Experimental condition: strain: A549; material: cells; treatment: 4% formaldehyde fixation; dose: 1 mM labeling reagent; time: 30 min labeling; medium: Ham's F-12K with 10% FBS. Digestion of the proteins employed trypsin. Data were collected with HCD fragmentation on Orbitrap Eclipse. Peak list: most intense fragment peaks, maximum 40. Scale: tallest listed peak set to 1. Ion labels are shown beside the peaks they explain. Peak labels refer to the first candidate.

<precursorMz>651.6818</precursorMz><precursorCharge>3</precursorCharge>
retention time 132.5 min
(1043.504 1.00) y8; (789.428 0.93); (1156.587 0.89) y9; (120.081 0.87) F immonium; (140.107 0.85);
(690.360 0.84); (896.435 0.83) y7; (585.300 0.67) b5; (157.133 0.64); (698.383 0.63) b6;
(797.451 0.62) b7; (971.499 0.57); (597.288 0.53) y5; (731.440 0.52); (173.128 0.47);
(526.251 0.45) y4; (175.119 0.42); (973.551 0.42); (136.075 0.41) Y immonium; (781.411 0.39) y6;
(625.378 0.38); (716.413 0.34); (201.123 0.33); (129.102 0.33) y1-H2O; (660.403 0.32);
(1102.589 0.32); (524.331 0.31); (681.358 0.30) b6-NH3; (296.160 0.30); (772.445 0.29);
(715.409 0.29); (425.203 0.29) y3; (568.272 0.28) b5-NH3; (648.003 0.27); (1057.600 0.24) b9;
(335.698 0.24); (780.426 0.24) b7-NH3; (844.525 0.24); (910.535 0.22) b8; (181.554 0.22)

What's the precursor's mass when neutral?
A neutral mass of 1952.024 Da follows from (m/z − 1.00728) × 3.

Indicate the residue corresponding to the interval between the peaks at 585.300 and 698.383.
Gap: 113.083 | Match: leucine or isoleucine (L/I) | Residue mass: 113.084

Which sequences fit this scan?
* DKLNNLVLFDK[Propionyl]ATYDK, probability 90%

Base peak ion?
The m/z 1043.504 peak is y8, meaning the last 8 residues (FDKATYDK), charge 1+.

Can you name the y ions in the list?
y3, y4, y5, y6, y7, y8 and y9.